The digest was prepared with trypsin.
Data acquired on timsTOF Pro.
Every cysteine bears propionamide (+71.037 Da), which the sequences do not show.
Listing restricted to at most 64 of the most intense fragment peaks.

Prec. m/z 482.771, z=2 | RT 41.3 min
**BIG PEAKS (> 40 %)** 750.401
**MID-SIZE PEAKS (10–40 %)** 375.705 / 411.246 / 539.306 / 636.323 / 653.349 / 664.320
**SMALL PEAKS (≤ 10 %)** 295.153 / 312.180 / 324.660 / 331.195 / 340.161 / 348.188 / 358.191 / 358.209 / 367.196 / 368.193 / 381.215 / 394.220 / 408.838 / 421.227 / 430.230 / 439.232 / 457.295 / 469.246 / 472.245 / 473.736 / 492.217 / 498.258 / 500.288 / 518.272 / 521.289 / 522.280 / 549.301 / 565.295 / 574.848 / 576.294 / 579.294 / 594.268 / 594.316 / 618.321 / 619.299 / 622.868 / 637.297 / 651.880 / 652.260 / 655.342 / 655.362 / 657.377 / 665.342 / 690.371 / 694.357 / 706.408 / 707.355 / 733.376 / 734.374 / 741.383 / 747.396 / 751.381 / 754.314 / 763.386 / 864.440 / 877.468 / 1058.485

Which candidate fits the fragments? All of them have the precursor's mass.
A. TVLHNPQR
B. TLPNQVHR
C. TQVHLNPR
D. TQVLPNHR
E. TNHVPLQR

B, namely TLPNQVHR. Matched fragment ions of the b and y series: 0 for A, 5 for B, 0 for C, 2 for D and 0 for E.

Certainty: very high, 98%
Peak assignments: {"y2+": 312.180, "y3+": 411.246, "y4+": 539.306, "y6+": 750.401, "y6++": 375.705, "y2-NH3+": 295.153, "y3-NH3+": 394.220, "y4-NH3+": 522.280, "y6-NH3+": 733.376, "internal PNQ": 340.161, "internal PNQV": 439.232, "internal PNQVH": 576.294}